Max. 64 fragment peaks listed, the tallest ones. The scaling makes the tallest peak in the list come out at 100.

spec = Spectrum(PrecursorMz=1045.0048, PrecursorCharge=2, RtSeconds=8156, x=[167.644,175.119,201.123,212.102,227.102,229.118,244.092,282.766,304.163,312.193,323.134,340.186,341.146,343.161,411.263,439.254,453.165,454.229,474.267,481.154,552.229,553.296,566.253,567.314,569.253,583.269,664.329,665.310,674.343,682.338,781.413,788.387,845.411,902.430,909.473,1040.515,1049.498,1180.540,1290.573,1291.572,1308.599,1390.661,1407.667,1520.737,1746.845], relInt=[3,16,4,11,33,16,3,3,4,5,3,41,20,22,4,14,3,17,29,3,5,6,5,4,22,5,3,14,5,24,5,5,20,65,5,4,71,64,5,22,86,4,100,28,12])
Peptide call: VENPEIVQMFGGNAEGLER (confidence 99%)
Calculated monoisotopic mass: 2087.9946 Da; Matched intensity: 95%; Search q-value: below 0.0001; Protein match: 1,3-beta-glucan synthase component FKS1 (FKS1, P38631); Protein positions: 970-988; Precursor neutral mass: 2087.995 Da; Residues whose order the peaks leave open: V1-E2, P4-E5, A14-E15, G16-L17
Annotated peaks:
- y1, 175.12
- y2, 304.16
- y4, 474.27
- y6, 674.34
- y7, 788.39
- y8, 845.41
- y9, 902.43
- y10, 1049.50
- y11, 1180.54
- y12, 1308.60
- y13, 1407.67
- y14, 1520.74
- y16, 1746.85
- b2, 229.12
- b3, 343.16
- b5, 569.25
- b6, 682.34
- b7, 781.41
- b8, 909.47
- b9, 1040.52
- y12-18, 1290.57
- y12-17, 1291.57
- b5-17, 552.23
- b6-18, 664.33
- b6-17, 665.31
- a2, 201.12
- internal-NP, 212.10
- internal-PE, 227.10
- internal-EN, 244.09
- internal-ENP-18, 323.13
- internal-PEI, 340.19
- internal-ENP, 341.15
- internal-PEIV, 439.25
- internal-NPEI, 454.23
- internal-PEIVQ, 567.31

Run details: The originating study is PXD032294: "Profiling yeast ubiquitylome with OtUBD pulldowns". Species: Saccharomyces cerevisiae. The study tests an affinity resin built from a high-affinity ubiquitin-binding domain (OtUBD) for enriching ubiquitylated proteins from budding yeast lysates. One experiment compares OtUBD resin with a control resin under native and denaturing lysis. A second compares OtUBD-enriched ubiquitylomes of wild-type yeast with E3 ligase deletion strains (bre1Δ, pib1Δ) by label-free quantitation. Sample details: material: whole cell lysate, affinity pulldown eluate; medium: YPD; time: mid-exponential phase. The digesting enzyme was trypsin. MS used: Q Exactive.